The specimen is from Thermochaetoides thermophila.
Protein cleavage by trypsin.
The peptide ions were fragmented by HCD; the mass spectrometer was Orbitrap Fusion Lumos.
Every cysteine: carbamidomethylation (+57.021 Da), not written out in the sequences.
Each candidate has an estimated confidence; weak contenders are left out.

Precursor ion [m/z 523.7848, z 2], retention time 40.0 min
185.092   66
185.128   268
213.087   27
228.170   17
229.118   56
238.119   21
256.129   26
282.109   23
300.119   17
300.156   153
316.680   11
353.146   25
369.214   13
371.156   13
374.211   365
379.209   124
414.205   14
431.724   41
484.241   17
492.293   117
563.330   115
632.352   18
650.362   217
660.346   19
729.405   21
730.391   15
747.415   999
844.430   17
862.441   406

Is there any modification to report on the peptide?
No.

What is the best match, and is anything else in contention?
ALDPSALGFR 0.99

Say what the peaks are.
747.415 [y7], 862.441 [y8], 374.211 [y7 2+], 185.128 [b2], 650.362 [y6], 300.156 [b3], 379.209 [y3], 492.293 [y4], 563.330 [y5], 185.092 [int. PS], 229.118 [int. LD], 431.724 [y8 2+], 213.087 [int. DP], 256.129 [int. PSA], 282.109 [int. DPS-H2O], 238.119 [int. PSA-H2O], 729.405 [y7-H2O], 632.352 [y6-H2O], 484.241 [b5], 300.119 [int. DPS], 844.430 [y8-H2O], 730.391 [y7-NH3], 371.156 [int. DPSA], 369.214 [int. PSAL], 316.680 [y6-H2O 2+]

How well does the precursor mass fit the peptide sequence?
Against the calculated m/z of 523.7851, the error is -0.6 ppm.